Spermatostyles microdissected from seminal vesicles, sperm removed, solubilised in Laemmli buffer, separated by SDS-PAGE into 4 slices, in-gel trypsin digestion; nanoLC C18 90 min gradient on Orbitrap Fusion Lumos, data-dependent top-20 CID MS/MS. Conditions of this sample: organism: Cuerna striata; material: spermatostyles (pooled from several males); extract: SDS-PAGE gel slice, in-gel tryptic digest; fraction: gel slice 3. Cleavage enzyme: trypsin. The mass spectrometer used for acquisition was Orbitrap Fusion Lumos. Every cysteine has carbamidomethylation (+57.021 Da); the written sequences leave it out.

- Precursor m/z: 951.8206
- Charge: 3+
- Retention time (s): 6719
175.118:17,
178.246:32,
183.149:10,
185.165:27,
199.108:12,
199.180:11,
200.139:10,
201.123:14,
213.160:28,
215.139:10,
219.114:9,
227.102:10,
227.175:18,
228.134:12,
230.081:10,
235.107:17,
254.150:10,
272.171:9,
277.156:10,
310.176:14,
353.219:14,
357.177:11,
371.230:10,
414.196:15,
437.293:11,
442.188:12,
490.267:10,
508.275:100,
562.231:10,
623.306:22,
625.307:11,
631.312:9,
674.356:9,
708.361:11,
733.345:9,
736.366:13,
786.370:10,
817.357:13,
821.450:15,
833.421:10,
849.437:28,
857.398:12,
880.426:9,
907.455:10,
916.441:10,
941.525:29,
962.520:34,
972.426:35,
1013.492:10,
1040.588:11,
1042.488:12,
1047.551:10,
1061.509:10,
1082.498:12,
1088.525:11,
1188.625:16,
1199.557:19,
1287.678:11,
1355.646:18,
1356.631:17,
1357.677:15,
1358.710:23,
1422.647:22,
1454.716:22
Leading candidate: VIISAPSADAPMFVVGVNLDAYDPTYK - high
Molecular formula: C131H201N29O40S
Monoisotopic mass: 2852.4306 Da
Cleavages seen: 11 of 26
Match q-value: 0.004
Protein match: Glyceraldehyde-3-phosphate dehydrogenase (g.26756, A0A1B6H4I5)
Ions assigned: 185.165 a2, 213.160 b2, 310.176 y2, 414.196 int(NLDA), 490.267 y4-H2O, 508.275 y4, 623.306 y5, 786.370 y6, 857.398 y7, 907.455 y16-H2O++, 916.441 y16++, 972.426 y8, 1199.557 y10, 1355.646 y12, 1454.716 y13